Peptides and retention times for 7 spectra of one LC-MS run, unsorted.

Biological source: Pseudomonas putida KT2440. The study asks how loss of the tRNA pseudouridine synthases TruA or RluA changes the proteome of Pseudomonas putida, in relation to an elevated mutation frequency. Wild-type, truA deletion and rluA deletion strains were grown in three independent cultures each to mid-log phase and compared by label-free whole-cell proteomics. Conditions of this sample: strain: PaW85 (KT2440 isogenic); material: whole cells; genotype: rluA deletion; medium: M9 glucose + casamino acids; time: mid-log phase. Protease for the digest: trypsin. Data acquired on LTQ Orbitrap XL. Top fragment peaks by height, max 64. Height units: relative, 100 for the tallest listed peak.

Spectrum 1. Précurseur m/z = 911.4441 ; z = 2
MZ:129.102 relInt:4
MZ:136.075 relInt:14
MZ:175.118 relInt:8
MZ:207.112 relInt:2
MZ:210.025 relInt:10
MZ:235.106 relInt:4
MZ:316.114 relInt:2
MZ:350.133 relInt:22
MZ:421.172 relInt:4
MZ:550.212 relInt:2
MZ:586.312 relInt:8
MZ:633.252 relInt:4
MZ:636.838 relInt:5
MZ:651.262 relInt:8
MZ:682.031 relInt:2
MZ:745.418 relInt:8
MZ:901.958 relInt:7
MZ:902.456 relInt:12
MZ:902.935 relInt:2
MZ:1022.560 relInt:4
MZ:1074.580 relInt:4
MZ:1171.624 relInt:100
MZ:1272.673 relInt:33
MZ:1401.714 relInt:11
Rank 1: YADAETPTEVAEELKR (99%)
Peak labels: 136.075 Y immonium | 175.118 y1 | 207.112 a2 | 235.106 b2 | 316.114 int. DAE | 350.133 b3 | 421.172 b4 | 550.212 b5 | 586.312 y10(2+) | 633.252 b6-18 | 636.838 y11(2+) | 651.262 b6 | 745.418 y6 | 902.935 precursor-17(2+) | 1074.580 y9 | 1171.624 y10 | 1272.673 y11 | 1401.714 y12
Retention time: 126.5 min

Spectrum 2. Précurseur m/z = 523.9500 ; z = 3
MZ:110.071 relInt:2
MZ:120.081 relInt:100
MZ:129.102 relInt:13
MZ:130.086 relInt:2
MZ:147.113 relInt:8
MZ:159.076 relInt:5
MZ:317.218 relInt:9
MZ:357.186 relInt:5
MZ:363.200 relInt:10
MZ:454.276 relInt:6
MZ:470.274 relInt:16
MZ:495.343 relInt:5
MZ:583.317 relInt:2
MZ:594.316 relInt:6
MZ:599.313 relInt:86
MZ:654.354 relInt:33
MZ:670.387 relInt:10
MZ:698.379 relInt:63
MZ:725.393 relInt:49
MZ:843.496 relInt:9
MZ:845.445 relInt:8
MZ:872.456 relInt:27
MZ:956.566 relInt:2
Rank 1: RAELEVFAAEHGLK (99%)
Peak labels: 110.071 H immonium | 120.081 F immonium | 129.102 y1-18 | 130.086 y1-17 | 147.113 y1 | 317.218 y3 | 357.186 b3 | 363.200 y7(2+) | 454.276 y4 | 470.274 b4 | 583.317 y5 | 599.313 b5 | 654.354 y6 | 670.387 a6 | 698.379 b6 | 725.393 y7 | 845.445 b7 | 872.456 y8
Retention time: 128.2 min

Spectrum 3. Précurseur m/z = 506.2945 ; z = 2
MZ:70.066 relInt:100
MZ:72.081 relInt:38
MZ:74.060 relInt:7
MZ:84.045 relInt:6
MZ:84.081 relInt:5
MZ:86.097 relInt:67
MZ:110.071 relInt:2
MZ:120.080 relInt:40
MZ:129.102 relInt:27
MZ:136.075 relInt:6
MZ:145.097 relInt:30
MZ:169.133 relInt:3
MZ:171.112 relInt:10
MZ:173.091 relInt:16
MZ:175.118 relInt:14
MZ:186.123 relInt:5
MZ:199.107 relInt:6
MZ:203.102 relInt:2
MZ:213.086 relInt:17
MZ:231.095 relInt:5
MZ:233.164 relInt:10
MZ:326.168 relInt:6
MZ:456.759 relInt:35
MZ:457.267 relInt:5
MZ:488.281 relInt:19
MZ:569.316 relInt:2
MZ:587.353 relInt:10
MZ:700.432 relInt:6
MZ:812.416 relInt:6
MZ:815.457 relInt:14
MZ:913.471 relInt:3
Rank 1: VPDLVALER (99%)
Peak labels: 70.066 P immonium | 72.081 V immonium | 84.045 E-18 immonium | 86.097 L/I immonium | 169.133 a2 | 171.112 int. VA | 175.118 y1 | 213.086 int. PD | 326.168 int. PDL | 456.759 y8(2+) | 488.281 y4 | 587.353 y5 | 700.432 y6 | 815.457 y7
Retention time: 136.8 min

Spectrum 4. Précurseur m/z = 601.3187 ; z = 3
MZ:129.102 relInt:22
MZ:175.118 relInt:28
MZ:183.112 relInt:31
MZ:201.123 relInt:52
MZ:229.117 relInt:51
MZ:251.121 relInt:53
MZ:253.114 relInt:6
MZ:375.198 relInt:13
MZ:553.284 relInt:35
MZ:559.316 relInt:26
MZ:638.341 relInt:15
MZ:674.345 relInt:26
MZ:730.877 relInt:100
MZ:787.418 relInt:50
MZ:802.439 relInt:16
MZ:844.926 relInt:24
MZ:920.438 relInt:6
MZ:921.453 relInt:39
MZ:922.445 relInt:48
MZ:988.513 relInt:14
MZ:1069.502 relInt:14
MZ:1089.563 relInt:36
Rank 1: LDIGQSVTWKDGIVDR (99%)
Peak labels: 175.118 y1 | 201.123 a2 | 229.117 b2 | 559.316 y5 | 638.341 y11(2+) | 674.345 y6 | 730.877 y13(2+) | 787.418 y14(2+) | 802.439 y7 | 844.926 y15(2+) | 988.513 y8 | 1089.563 y9
Retention time: 149.8 min

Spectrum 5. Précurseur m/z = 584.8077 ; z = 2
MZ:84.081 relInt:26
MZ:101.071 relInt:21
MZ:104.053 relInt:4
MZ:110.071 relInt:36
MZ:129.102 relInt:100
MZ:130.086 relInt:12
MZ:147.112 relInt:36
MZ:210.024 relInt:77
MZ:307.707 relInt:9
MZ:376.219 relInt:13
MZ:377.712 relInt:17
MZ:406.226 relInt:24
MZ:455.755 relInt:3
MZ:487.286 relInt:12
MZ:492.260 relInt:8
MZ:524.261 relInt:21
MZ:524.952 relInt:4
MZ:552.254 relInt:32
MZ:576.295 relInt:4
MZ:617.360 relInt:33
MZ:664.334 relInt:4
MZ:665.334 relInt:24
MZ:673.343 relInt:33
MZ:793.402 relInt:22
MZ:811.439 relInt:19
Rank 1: [Gln->pyro-Glu]-QFVGHLQTQK (99%)
Peak labels: 84.081 K-17 immonium | 101.071 Q immonium | 110.071 H immonium | 129.102 y1-18 | 130.086 y1-17 | 147.112 y1 | 376.219 y3 | 377.712 y6(2+) | 406.226 y7(2+) | 455.755 y8(2+) | 524.261 a5 | 552.254 b5 | 576.295 precursor-17(2+) | 617.360 y5 | 665.334 b6 | 793.402 b7 | 811.439 y7
Retention time: 98.0 min

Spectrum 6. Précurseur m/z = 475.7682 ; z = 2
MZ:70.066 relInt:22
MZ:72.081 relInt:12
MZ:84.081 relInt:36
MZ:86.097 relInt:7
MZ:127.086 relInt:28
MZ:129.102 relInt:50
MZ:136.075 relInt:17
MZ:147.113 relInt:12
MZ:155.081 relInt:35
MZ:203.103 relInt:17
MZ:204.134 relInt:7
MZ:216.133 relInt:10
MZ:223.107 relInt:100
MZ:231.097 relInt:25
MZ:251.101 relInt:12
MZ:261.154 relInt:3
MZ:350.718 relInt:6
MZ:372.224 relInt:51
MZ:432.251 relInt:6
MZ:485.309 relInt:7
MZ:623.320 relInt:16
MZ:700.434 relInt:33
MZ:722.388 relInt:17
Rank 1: SYSKIPAGK (99%)
Peak labels: 70.066 P immonium | 84.081 K-17 immonium | 86.097 L/I immonium | 129.102 y1-18 | 136.075 Y immonium | 147.113 y1 | 204.134 y2 | 216.133 int. SK | 223.107 a2 | 251.101 b2 | 350.718 y7(2+) | 372.224 y4 | 432.251 y8(2+) | 485.309 y5 | 700.434 y7
Retention time: 37.1 min

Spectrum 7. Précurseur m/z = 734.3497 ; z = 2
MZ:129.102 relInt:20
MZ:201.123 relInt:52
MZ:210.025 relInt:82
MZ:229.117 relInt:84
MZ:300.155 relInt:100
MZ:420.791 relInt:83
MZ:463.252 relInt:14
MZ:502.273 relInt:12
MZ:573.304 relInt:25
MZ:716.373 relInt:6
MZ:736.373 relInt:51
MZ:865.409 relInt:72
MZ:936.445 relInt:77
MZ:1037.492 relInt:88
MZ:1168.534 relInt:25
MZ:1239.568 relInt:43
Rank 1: VEAMTAEYAQQAR (99%)
Peak labels: 201.123 a2 | 229.117 b2 | 300.155 b3 | 502.273 y4 | 573.304 y5 | 736.373 y6 | 865.409 y7 | 936.445 y8 | 1037.492 y9 | 1168.534 y10 | 1239.568 y11
Retention time: 81.1 min